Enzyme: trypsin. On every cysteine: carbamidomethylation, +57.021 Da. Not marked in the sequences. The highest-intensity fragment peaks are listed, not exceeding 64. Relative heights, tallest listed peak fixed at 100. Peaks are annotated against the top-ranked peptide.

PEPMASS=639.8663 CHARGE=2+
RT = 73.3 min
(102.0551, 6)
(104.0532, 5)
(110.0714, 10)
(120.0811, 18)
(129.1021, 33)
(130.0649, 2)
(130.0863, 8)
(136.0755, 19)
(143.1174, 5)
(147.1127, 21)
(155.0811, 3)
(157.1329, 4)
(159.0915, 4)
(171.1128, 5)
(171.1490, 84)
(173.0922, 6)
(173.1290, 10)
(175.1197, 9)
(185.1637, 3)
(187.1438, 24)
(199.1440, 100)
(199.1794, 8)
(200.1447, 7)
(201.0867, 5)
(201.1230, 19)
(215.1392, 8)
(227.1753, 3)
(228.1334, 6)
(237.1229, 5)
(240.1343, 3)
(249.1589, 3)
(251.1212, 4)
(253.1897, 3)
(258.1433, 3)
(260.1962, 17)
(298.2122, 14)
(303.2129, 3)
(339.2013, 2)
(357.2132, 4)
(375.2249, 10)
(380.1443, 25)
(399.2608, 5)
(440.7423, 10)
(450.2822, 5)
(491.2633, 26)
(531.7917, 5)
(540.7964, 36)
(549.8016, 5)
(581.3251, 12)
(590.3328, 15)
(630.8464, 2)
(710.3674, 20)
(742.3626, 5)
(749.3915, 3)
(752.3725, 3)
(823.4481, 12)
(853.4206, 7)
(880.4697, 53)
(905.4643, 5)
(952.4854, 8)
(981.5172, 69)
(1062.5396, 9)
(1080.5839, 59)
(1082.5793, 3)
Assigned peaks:
147.1127 y1 +K
303.2129 y2 +R
450.2822 y3 +F
581.3251 y4 +M
710.3674 y5 +E
823.4481 y6 +I
880.4697 y7 +G
440.7423 y7^2+
981.5172 y8 +T
491.2633 y8^2+
1080.5839 y9 +V
540.7964 y9^2+
590.3328 y10^2+ +V
199.1440 b2 +VV
298.2122 b3 +V
399.2608 b4 +T
129.1021 y1-H2O
130.0863 y1-NH3
531.7917 y9-H2O^2+
171.1490 a2
143.1174 int(GI-CO)
171.1128 int(GI)
173.1290 int(VT-CO)
201.1230 int(VT)
240.1343 int(VTG-H2O)
258.1433 int(VTG)
357.2132 int(VVTG)
102.0551 imm E
104.0532 imm M
120.0811 imm F
Possible sequences: {"VVVTGIEMFRK": "99%"}
Modifications: none | Elemental formula: C58H99N15O15S | Monoisotopic mass: 1277.7166 Da | Error: +1.1 ppm | Explained intensity: 74% | Bonds covered: 10 of 10 | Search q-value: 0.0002 | Neutral mass: 1277.718 Da | Residues the ladder does not order: none